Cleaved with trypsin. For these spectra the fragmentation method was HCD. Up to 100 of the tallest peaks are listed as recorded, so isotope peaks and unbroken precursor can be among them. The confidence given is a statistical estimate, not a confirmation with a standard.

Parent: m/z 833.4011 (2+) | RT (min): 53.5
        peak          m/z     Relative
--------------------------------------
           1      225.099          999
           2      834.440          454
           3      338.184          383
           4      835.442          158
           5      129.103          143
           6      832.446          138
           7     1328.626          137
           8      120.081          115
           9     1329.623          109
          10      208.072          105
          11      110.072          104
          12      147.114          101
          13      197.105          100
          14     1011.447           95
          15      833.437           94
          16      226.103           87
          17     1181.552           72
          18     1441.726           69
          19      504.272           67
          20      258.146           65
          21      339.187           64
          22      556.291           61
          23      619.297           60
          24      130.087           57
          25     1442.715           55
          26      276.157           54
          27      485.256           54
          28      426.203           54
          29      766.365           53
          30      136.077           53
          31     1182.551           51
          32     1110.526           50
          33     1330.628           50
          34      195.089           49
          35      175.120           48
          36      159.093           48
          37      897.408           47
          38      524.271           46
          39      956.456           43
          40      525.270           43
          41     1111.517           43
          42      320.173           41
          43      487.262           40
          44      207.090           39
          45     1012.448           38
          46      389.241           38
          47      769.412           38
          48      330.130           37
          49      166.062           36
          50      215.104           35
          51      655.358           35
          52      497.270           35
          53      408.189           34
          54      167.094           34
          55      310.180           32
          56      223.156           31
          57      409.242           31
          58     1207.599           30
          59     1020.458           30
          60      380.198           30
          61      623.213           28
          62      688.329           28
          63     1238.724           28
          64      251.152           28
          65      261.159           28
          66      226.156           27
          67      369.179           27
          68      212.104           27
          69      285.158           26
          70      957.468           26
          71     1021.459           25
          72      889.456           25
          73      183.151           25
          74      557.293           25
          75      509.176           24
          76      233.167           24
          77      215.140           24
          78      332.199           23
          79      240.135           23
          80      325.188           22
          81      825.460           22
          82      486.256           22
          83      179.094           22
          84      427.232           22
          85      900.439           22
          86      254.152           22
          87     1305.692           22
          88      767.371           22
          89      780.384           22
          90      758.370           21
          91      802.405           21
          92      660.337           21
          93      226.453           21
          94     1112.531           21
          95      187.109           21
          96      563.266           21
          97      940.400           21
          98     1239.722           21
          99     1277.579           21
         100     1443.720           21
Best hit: SHIFAVNMFDDIEK
Conf.: firm
Formula: C75H112N18O23S | Theoretical neutral mass: 1664.7868 Da | Share of listed intensity explained: 60% | Cleavages seen: 12 of 13 | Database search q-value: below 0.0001 | Neutral mass: 1664.788 Da | Stretches of unproven order: S1-H2
Annotated peaks:
y1	147.114
y2	276.157
y3	389.241
y4	504.272
y5	619.297
y6	766.365
y7	897.408
y8	1011.447
y9	1110.526
y10	1181.552
y11	1328.626
y12	1441.726
b2	225.099
b3	338.184
b4	485.256
b5	556.291
b6	655.358
b7	769.412
b8	900.439
b11	1277.579
y1-H2O	129.103
y1-NH3	130.087
y2-H2O	258.146
y4-H2O	486.256
b2-H2O	207.090
b3-H2O	320.173
a2	197.105
int HI-CO	223.156
int IF-CO	233.167
int HI	251.152
int IF	261.159
int AVN	285.158
int IFA	332.199
int MFDD	509.176
Imm-H	110.072
Imm-F	120.081
b2+i	226.103
b3+i	339.187
b5+i	557.293
y6+i	767.371
y8+i	1012.448
y10+i	1182.551
y11+i	1329.623
y11+2i	1330.628